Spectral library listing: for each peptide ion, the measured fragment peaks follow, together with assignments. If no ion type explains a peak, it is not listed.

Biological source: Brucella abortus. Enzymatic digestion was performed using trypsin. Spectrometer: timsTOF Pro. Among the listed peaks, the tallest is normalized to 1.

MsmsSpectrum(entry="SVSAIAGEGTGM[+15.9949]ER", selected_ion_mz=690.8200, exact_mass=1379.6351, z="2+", mzs=[327.168, 345.174, 371.192, 430.265, 453.198, 458.260, 508.216, 586.320, 589.272, 609.259, 666.288, 795.327, 852.356, 905.367, 923.399, 1036.474, 1107.505], intensities=[0.12, 0.22, 0.12, 0.13, 0.14, 0.24, 0.10, 0.11, 0.14, 0.29, 0.64, 0.44, 1.00, 0.11, 0.44, 0.35, 0.13], ion=["b4-H2O", "b4", "int. IAGE", "a5", "y9-H2O++", "b5", "y4", "b7", "y12-NH3++", "y5", "y6", "y7", "y8", "y9-H2O", "y9", "y10", "y11"])
Assignment confidence: strong

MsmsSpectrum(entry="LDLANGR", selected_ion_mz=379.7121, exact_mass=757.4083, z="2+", mzs=[329.162, 417.221, 530.308, 645.335], intensities=[0.11, 0.20, 0.59, 1.00], ion=["y3-NH3", "y4", "y5", "y6"])
Assignment confidence: very strong